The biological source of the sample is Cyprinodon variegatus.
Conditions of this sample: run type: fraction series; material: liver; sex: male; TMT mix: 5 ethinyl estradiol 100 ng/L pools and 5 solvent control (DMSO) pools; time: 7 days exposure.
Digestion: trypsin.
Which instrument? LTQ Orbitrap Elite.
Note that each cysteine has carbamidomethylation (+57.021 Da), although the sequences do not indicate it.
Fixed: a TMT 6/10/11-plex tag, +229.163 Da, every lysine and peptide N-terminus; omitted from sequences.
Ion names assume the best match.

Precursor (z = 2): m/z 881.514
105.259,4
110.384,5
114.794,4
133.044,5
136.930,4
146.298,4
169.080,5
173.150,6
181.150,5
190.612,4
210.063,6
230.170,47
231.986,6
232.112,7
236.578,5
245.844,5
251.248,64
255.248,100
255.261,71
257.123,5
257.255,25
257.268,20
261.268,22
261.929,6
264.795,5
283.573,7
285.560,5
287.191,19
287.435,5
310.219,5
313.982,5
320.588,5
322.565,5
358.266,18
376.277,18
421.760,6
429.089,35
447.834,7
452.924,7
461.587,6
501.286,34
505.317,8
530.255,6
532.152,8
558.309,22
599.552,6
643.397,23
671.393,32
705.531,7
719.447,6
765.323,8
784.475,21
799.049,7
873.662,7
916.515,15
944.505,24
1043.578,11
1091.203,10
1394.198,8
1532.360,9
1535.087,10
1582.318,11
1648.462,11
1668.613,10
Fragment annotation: 133.044 Imm-C(cam), 230.170 intact tag, 287.191 b1, 358.266 a2, 376.277 y1, 501.286 b3, 505.317 y2, 558.309 b4, 643.397 a5, 671.393 b5, 719.447 y4, 784.475 b6, 916.515 a7, 944.505 b7, 1043.578 b8
Matches: {"GVDGLLCVLTEK": "firm, 99%"}
Molecular formula: C72[13C]8H138N16[15N]2O23S
Backbone bonds with an ion: 9 of 11
Protein: Glyoxylate reductase/hydroxypyruvate reductase (A0A3Q2GP95)
Species: Cyprinodon variegatus
Neutral mass: 1761.013 Da
Order not shown by the fragments: V2-D3, L9-T10